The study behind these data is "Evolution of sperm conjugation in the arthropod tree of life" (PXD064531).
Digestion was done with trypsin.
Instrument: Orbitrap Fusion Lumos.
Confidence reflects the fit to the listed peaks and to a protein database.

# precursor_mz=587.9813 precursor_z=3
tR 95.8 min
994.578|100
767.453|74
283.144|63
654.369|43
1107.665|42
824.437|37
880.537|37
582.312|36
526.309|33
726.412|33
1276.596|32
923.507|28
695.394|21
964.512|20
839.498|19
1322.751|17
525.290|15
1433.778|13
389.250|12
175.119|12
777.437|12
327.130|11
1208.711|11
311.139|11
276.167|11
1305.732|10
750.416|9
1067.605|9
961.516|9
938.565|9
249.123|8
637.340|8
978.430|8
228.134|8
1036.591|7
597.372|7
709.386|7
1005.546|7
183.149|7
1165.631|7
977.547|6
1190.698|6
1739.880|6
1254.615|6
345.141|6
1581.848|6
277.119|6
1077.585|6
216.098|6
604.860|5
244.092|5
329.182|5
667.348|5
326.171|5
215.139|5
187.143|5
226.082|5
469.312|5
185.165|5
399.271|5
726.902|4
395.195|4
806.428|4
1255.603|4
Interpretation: YFENTLNILQHLTR, 99%
Chemical formula: C80H124N22O23
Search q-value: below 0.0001
From protein: Peptidase M13 C-terminal domain-containing protein (g.37977, A0A1B6GI36)
Neutral mass: 1760.922 Da
Residues the ladder does not order: Y1-F2
Fragment ions: 175.119 y1 | 187.143 internal TL-CO | 215.139 internal TL | 216.098 internal NT | 226.082 internal EN-H2O | 228.134 internal LN | 244.092 internal EN | 249.123 internal FE-CO | 276.167 y2 | 277.119 internal FE | 283.144 a2 | 311.139 b2 | 327.130 internal ENT-H2O | 329.182 internal NTL | 345.141 internal ENT | 389.250 y3 | 526.309 y4 | 582.312 parent-NH3^3 | 604.860 y10^2 | 637.340 y5-NH3 | 654.369 y5 | 767.453 y6 | 880.537 y7 | 977.547 y8-NH3 | 994.578 y8 | 1107.665 y9 | 1190.698 y10-H2O | 1208.711 y10 | 1305.732 y11-NH3 | 1322.751 y11 | 1433.778 y12-H2O | 1581.848 y13-NH3
Further peaks fit a co-eluting peptide: KGGILQELVELGHNVR (3+, m/z 588.00): 469.312 b5 | 525.290 y4 | 597.372 b6 | 695.394 y6 | 726.412 b7 | 824.437 y7 | 839.498 b8 | 923.507 y8 | 938.565 b9 | 1036.591 y9 | 1067.605 b10 | 1165.631 y10